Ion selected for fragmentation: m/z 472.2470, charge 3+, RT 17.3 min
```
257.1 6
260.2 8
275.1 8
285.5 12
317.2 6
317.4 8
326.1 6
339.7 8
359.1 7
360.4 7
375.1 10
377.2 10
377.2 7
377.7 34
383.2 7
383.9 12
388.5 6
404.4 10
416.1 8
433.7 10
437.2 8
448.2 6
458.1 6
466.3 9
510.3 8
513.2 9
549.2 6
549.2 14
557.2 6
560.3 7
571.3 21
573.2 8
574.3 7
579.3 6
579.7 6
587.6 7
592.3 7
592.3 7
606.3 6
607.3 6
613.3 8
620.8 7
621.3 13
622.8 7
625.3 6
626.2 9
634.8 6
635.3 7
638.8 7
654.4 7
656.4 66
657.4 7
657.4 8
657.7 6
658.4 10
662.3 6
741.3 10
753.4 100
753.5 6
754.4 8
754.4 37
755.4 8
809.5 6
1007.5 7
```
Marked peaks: 753.4 [y6]; 656.4 [y5]; 377.7 [y6++]; 571.3 [y9++]; 549.2 [b5]; 621.3 [y10++]; 433.7 [y7++]; 741.3 [b7-H2O]; 626.2 [b11-NH3++ or b11-H2O++]; 466.3 [parent-H2O+++]; 416.1 [b4-H2O]; 260.2 [y2]; 657.4 [y5 isotope]; 662.3 [b6]; 317.2 [y3]; 634.8 [b11++]
Sequence: SSVC[Carbamidomethyl]DIPPK[GG]GLK
Certainty: near certain, 99%
Not ruled out: none
Elemental formula: C60H103N17O20S
Theoretical neutral mass: 1413.7286 Da
Error: -6.7 ppm
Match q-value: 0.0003

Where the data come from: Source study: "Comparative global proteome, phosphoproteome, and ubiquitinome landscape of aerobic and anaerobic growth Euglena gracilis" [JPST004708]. This one is from Euglena gracilis. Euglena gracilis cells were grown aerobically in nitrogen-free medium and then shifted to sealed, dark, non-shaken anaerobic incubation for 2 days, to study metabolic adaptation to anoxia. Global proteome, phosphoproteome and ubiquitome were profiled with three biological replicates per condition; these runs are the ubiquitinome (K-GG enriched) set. The sample: strain: NIES-48; material: cells; treatment: anaerobic (sealed, dark, no shaking, 2 days); medium: nitrogen-free modified Cramer-Myers medium pH 3.5; extract: K-epsilon-GG ubiquitin remnant peptide enrichment; method: timsTOF HT, 60 min gradient, DDA. Peptides were generated by digestion with trypsin. Fragment masses are of low resolution, good to about 0.5 m/z.